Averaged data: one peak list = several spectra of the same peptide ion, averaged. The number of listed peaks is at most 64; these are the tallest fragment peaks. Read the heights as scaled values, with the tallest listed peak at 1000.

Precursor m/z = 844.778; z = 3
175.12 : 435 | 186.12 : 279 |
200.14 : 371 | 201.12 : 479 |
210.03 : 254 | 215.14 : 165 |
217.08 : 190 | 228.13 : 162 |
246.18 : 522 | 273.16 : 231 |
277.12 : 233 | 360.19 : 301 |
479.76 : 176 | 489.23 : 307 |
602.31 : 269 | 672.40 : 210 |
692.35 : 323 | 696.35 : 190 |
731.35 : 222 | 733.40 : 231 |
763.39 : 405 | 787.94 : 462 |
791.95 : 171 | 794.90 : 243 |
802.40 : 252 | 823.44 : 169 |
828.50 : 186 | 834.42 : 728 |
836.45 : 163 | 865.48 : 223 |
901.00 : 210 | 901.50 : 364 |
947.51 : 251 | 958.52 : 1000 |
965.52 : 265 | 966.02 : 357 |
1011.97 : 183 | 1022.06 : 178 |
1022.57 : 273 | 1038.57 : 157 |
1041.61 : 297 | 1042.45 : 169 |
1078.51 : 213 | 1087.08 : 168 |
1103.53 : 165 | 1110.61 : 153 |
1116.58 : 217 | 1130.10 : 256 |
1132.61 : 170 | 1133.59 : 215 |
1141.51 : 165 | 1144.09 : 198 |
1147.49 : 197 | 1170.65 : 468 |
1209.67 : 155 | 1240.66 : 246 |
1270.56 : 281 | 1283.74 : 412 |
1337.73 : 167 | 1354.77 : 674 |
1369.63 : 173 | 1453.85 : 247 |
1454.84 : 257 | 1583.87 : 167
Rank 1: SGKSELEAF[+0.9840]EVALENVRPTVEVK (prob. 99%)
Elemental formula: C111H182N28O39 | Bonds covered: 15 of 22 | Taxon: Escherichia coli
Matched peaks: 246.18: y(2), 672.40: y(6), 828.50: y(7), 1041.61: y(9), 1170.65: y(10), 1283.74: y(11), 1354.77: y(12), 1453.85: y(13), 791.95: y(14) 2+, 901.50: y(16) 2+, 966.02: y(17) 2+, 1022.57: y(18) 2+, 1087.08: y(19) 2+, 273.16: b(3), 360.19: b(4), 489.23: b(5), 602.31: b(6), 731.35: b(7), 802.40: b(8), 1144.09: b(21) 2+, 1337.73: y(12)-NH3, 1454.84: y(13) iso1

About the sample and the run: The sample comes from Escherichia coli. The fragments were produced by HCD.